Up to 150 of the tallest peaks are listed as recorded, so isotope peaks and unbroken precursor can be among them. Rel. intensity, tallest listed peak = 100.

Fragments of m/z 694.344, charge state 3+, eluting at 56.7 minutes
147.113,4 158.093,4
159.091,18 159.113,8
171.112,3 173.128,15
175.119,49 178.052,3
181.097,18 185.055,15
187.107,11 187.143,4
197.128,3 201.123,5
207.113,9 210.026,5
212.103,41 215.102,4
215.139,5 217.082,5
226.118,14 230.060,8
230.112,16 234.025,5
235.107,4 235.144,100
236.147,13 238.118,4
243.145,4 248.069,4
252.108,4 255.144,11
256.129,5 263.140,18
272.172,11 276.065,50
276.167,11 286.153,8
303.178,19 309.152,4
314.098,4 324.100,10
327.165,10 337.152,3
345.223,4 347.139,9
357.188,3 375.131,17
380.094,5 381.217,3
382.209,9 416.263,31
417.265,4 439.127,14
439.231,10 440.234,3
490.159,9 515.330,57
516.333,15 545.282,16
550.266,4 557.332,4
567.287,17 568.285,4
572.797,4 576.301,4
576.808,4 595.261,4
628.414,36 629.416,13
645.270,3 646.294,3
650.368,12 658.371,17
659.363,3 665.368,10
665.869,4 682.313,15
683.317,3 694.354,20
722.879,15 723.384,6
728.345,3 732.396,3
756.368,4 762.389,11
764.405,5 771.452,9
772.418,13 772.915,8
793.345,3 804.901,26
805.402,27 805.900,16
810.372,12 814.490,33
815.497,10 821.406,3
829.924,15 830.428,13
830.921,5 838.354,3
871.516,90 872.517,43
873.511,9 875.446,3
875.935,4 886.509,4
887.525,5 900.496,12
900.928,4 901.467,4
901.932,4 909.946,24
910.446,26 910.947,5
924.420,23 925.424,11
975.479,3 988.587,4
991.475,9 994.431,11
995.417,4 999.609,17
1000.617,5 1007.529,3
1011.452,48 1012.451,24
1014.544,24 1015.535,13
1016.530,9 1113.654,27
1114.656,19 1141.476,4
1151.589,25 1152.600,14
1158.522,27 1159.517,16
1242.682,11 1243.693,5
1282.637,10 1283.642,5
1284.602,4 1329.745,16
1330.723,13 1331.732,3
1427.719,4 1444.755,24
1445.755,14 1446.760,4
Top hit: VYC(cam)DVDSENKGWIVIQR
Match probability: 0.99
Next best: n/a
Modified residues: carbamidomethylation on C3
Formula: C91H141N25O29S
Calculated monoisotopic mass: 2080.0048 Da
Intensity explained: 51%
Cleavages seen: 16 of 16
Neutral mass: 2080.010 Da
Order not shown by the fragments: none
Matched peaks: 158.093 is y1-NH3 | 159.091 is Imm-W | 175.119 is y1 | 187.107 is int DV-CO | 215.102 is int DV | 217.082 is int SE | 235.144 is a2 | 236.147 is a2 iso1 | 243.145 is int NK | 248.069 is int C(cam)D-CO | 263.140 is b2 | 276.065 is int C(cam)D | 286.153 is y2-NH3 | 303.178 is y2 | 324.100 is int YC(cam) | 375.131 is int C(cam)DV | 416.263 is y3 | 417.265 is y3 iso1 | 439.127 is int YC(cam)D | 490.159 is int C(cam)DVD | 515.330 is y4 | 516.333 is y4 iso1 | 557.332 is y9(2+) | 628.414 is y5 | 629.416 is y5 iso1 | 665.368 is y11(2+) | 665.869 is y11(2+) iso1 | 722.879 is y12(2+) | 723.384 is y12(2+) iso1 | 772.418 is y13(2+) | 772.915 is y13(2+) iso1 | 814.490 is y6 | 815.497 is y6 iso1 | 821.406 is y14-NH3(2+) | 829.924 is y14(2+) | 830.428 is y14(2+) iso1 | 871.516 is y7 | 872.517 is y7 iso1 | 900.928 is y15-H2O(2+) | 909.946 is y15(2+) | 910.446 is y15(2+) iso1 | 910.947 is y15(2+) iso2 | 991.475 is y16(2+) | 999.609 is y8 | 1000.617 is y8 iso1 | 1113.654 is y9 | 1114.656 is y9 iso1 | 1242.682 is y10 | 1243.693 is y10 iso1 | 1427.719 is y12-NH3 | 1444.755 is y12 | 1445.755 is y12 iso1 | 1446.760 is y12 iso2

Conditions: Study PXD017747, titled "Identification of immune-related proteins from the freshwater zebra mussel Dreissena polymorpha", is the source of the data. The material is from Dreissena polymorpha. The peptides result from digestion with trypsin. Instrument for these spectra: Q Exactive HF.